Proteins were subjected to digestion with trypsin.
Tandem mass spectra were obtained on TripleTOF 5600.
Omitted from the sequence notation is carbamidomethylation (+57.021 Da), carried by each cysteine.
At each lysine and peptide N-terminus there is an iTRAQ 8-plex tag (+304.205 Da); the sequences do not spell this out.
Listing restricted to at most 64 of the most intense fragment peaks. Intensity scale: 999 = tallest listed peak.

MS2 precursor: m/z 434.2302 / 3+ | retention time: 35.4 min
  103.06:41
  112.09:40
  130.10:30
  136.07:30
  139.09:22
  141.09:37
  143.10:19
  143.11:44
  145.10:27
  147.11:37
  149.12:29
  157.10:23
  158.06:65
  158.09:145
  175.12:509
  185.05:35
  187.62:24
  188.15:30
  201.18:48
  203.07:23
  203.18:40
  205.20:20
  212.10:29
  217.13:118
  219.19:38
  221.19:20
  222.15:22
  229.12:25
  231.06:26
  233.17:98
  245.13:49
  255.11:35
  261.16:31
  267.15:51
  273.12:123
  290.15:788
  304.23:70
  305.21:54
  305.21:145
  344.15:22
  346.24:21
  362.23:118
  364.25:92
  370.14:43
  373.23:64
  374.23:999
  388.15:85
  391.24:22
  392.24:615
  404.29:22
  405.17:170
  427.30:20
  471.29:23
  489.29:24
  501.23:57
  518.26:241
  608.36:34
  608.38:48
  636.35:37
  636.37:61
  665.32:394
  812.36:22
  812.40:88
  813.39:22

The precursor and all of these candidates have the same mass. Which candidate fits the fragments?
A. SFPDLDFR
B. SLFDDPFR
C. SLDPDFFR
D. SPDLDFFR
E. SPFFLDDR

E fits best. Ion matches (b and y): 4 for A, 2 for B, 2 for C, 3 for D and 8 for E.

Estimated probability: 99%
Ions assigned: 112.09 (immonium R-NH3), 158.09 (y1-NH3), 175.12 (y1), 203.07 (int DD-CO), 217.13 (int PF-CO), 229.12 (int LD), 231.06 (int DD), 233.17 (int FL-CO), 245.13 (int PF), 261.16 (int FL), 273.12 (y2-NH3), 290.15 (y2), 305.21 (whole tag), 364.25 (a1), 388.15 (y3-NH3), 392.24 (b1), 405.17 (y3), 471.29 (b2-H2O), 501.23 (y4-NH3), 518.26 (y4), 608.38 (a3), 636.37 (b3), 665.32 (y5), 812.40 (y6)